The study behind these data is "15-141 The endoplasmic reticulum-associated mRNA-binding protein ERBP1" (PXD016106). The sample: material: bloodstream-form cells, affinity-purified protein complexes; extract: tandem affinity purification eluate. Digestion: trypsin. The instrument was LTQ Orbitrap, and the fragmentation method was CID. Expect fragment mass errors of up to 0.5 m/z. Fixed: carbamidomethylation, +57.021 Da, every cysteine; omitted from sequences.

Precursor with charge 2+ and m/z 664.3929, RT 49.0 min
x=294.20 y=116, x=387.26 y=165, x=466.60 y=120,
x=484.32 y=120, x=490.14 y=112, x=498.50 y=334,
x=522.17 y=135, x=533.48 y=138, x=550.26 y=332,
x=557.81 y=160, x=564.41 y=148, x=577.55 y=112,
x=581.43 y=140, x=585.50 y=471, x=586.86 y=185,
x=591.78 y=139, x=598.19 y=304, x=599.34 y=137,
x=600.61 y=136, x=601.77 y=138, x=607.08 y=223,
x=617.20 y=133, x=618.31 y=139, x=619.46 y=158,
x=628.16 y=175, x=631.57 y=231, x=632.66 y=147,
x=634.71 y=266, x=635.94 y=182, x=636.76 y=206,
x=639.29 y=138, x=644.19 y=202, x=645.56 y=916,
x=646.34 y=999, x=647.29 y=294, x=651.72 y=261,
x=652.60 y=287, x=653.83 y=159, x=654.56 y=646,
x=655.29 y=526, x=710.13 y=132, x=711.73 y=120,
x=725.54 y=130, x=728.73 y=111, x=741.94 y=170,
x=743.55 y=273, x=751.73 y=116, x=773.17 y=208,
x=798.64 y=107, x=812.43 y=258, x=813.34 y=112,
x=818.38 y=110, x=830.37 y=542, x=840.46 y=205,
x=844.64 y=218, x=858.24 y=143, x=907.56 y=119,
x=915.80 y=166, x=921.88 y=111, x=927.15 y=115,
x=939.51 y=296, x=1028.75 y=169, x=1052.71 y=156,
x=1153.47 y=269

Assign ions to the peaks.
y4: 498.50
y5 +S: 585.50
y7 +CV: 844.64
y8 +A: 915.80
y9 +I: 1028.75
y10 2+ +V: 564.41
b5: 484.32
b7 +CV: 743.55
b8 +S: 830.37
b7-H2O: 725.54
precursor-H2O 2+: 655.29

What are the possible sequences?
TVVIACVSPLLR
Probability correct: 0.99
Close rivals: none found

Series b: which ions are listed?
b5, b7 and b8.

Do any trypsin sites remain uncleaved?
No, none.

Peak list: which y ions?
y4, y5, y7, y8, y9 and y10.